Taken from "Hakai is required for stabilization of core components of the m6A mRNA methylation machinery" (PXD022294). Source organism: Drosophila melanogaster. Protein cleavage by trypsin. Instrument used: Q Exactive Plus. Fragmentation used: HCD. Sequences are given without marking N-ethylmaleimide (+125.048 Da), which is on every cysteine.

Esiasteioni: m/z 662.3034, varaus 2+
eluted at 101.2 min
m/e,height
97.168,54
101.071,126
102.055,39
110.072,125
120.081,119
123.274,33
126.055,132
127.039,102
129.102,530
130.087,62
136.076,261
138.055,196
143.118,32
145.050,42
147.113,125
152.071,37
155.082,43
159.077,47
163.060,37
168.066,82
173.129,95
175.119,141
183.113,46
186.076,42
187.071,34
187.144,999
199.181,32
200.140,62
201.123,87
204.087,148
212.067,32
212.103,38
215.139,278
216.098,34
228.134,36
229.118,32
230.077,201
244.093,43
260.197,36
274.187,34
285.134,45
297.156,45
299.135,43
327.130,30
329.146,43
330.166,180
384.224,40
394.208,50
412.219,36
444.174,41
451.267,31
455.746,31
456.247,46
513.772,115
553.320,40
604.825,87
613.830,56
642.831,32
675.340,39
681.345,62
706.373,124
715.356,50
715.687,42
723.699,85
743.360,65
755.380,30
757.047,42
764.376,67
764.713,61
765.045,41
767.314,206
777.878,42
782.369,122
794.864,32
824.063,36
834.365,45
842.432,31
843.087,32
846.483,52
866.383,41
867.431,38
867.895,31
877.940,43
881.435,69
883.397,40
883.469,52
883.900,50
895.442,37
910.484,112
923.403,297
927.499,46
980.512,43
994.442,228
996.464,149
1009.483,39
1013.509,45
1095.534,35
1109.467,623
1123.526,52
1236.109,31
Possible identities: {"TIDAGVCNYSR": 0.99}
Mods: only the fixed ones
Theoretical neutral mass: 1322.5925 Da
Intensity explained: 37%
Observed mass: 1322.592 Da
Order not shown by the fragments: T1-I2, C7-S10
Peaks accounted for:
- 187.144: a2
- 1109.467: y9
- 923.403: y7
- 215.139: b2
- 136.076: imm. Y
- 994.442: y8
- 767.314: y5
- 330.166: b3
- 175.119: y1
- 244.093: internal DAG
- 866.383: y6
- 228.134: internal AGV